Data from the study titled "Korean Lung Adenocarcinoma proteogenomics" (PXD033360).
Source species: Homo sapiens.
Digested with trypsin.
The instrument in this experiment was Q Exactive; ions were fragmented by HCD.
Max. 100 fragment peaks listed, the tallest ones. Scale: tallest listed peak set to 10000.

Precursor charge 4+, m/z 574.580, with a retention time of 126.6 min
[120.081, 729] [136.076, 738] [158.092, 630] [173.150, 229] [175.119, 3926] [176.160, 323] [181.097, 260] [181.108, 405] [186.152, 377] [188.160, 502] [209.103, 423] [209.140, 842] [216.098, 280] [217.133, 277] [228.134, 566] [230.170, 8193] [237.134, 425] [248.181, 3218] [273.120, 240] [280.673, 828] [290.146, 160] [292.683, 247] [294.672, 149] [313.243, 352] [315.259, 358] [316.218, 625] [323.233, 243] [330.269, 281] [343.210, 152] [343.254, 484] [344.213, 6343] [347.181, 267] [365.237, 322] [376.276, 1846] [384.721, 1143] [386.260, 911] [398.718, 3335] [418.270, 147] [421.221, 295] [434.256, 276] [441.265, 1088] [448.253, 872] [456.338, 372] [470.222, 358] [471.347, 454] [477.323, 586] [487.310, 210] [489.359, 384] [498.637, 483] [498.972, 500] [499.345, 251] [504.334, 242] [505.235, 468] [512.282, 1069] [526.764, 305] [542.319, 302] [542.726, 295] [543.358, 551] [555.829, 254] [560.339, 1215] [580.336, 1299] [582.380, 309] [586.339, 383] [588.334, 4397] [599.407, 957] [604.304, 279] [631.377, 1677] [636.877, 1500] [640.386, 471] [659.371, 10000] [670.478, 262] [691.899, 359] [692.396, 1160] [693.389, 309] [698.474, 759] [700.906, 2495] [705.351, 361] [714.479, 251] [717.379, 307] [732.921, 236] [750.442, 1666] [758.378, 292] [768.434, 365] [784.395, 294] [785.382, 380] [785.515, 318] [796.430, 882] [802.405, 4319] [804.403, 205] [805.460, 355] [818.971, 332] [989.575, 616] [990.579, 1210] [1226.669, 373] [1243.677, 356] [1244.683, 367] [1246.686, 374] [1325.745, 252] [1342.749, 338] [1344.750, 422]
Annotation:
immonium F: 120.081
y1-NH3: 158.092
y1: 175.119
int AH-CO: 181.108
int AH: 209.103
int HV-CO: 209.140
int TN: 216.098
int VQ: 228.134
intact tag: 230.170
int HV: 237.134
y2-NH3: 273.120
y2: 290.146
a1: 316.218
b1: 344.213
b5++: 398.718
b2: 441.265
b6++: 448.253
int LK(+229.16): 471.347
b9+++: 498.637
b9+++ isotope: 498.972
y4: 505.235
b7++: 512.282
a3: 560.339
y8++: 580.336
b3: 588.334
int QLK(+229.16): 599.407
y5: 604.304
b13+++: 631.377
y9++: 636.877
b4: 659.371
y10-H2O++: 691.899
y10-NH3++: 692.396
int VQLK(+229.16): 698.474
y10++: 700.906
y6: 705.351
y11++: 750.442
a5: 768.434
y7-H2O: 784.395
y7-NH3: 785.382
b5: 796.430
y7: 802.405
y12++: 818.971
Candidate sequences:
- (+229.16)-NPFAHVQLK(+229.16)PTVTNDR (prob. 99%)
Modified residues: a TMT 6/10/11-plex tag on the N-terminus and a TMT 6/10/11-plex tag on K9 | Chemical formula: C97[13C]8H169N27[15N]2O28 | Matched intensity: 72% | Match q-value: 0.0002 | Source protein: BAR/IMD domain-containing adapter protein 2 (BAIAP2, Q9UQB8) | Residues: 513-528 | Species: Homo sapiens | Observed mass: 2294.291 Da | Order not shown by the fragments: none